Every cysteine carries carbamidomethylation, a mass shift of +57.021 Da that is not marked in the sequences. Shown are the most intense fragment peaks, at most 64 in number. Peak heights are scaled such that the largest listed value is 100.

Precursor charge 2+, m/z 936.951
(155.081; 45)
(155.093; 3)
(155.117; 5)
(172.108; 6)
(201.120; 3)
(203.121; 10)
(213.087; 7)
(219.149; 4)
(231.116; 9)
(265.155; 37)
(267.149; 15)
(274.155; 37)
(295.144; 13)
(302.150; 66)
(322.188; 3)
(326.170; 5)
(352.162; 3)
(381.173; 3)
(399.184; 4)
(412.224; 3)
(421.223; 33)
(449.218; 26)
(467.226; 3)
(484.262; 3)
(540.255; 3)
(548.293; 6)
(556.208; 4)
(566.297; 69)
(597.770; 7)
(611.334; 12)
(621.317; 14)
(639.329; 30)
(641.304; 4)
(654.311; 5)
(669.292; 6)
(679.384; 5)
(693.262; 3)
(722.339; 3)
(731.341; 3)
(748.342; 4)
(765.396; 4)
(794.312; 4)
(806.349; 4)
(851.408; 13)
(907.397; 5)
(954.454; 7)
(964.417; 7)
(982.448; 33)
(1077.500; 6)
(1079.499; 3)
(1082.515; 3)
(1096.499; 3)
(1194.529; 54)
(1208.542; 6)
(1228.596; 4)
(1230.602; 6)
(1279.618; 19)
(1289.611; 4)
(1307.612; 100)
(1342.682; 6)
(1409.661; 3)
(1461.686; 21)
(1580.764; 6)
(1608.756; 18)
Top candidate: VMAVTHPDMPDLPGFFV, 99%
Monoisotopic mass: 1871.8950 Da | Intensity explained: 83% | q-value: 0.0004
Peak annotations:
* 265.155 = y2
* 412.224 = y3
* 566.297 = y5
* 679.384 = y6
* 231.116 = b2
* 302.150 = b3
* 639.329 = b6
* 851.408 = b8
* 982.448 = b9
* 1079.499 = b10
* 540.255 = b10++
* 1194.529 = b11
* 597.770 = b11++
* 1307.612 = b12
* 654.311 = b12++
* 1461.686 = b14
* 731.341 = b14++
* 1608.756 = b15
* 484.262 = b5-H2O
* 621.317 = b6-H2O
* 1289.611 = b12-H2O
* 722.339 = b14-H2O++
* 203.121 = a2
* 274.155 = a3
* 611.334 = a6
* 954.454 = a9
* 1279.618 = a12
* 1580.764 = a15
* 155.081 = int PG
* 213.087 = int PD
* 267.149 = int FF-CO
* 295.144 = int FF
* 326.170 = int PDL
* 449.218 = int PGFF
* 556.208 = int PDMPD
* 669.292 = int PDMPDL

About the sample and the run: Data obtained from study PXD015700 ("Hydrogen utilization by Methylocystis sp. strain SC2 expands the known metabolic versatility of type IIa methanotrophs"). The analysed material came from Methylocystis hydrogenophila. Sample details: strain: SC2; material: cells. The sample was digested using trypsin. The mass spectrometer used for acquisition was Q Exactive.